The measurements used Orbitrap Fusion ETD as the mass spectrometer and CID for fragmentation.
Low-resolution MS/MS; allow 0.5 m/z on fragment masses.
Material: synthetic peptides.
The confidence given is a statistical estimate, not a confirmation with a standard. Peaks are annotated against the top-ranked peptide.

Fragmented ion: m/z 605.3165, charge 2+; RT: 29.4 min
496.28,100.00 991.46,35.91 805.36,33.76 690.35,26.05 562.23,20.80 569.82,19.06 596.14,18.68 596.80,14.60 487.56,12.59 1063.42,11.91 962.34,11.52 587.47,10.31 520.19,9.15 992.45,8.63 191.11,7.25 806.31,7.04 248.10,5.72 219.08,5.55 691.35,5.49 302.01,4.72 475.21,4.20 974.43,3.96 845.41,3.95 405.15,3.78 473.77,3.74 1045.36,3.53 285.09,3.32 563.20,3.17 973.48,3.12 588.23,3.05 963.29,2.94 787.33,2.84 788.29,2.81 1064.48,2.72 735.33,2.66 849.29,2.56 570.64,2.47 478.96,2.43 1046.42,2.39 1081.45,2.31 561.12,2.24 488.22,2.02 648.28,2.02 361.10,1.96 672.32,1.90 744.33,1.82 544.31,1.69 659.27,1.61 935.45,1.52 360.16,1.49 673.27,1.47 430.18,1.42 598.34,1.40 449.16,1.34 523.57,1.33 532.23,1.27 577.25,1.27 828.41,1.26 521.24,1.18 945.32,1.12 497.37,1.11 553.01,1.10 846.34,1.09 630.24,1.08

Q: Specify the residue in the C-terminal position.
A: K, lysine.

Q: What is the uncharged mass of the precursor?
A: 1208.618 Da, where the mass equals 2 times (m/z − 1.00728).

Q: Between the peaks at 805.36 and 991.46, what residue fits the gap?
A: The spacing of 186.10 matches tryptophan (W), whose residue mass is 186.08.

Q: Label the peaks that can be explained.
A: 248.10 -> y2, 475.21 -> y4, 562.23 -> y5, 690.35 -> y6, 805.36 -> y7, 991.46 -> y8, 496.28 -> y8++, 569.82 -> y9++, 219.08 -> b2, 405.15 -> b3, 520.19 -> b4, 648.28 -> b5, 735.33 -> b6, 849.29 -> b7, 962.34 -> b8, 1063.42 -> b9, 787.33 -> y7-H2O, 973.48 -> y8-H2O, 974.43 -> y8-NH3, 1045.36 -> b9-H2O, 191.11 -> a2, 596.14 -> parent-H2O++, 521.24 -> b4 isotope, 563.20 -> y5 isotope, 691.35 -> y6 isotope, 806.31 -> y7 isotope, 963.29 -> b8 isotope, 992.45 -> y8 isotope, 1064.48 -> b9 isotope

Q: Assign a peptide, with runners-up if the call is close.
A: AFWDKSNLTK, probability 99%

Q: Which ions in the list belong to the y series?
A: y2, y4, y5, y6, y7, y8 and y9.

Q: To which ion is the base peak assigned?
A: m/z 496.28 is identified as y8++, representing the last 8 residues (WDKSNLTK), charge 2+.

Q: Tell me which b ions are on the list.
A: b2, b3, b4, b5, b6, b7, b8 and b9.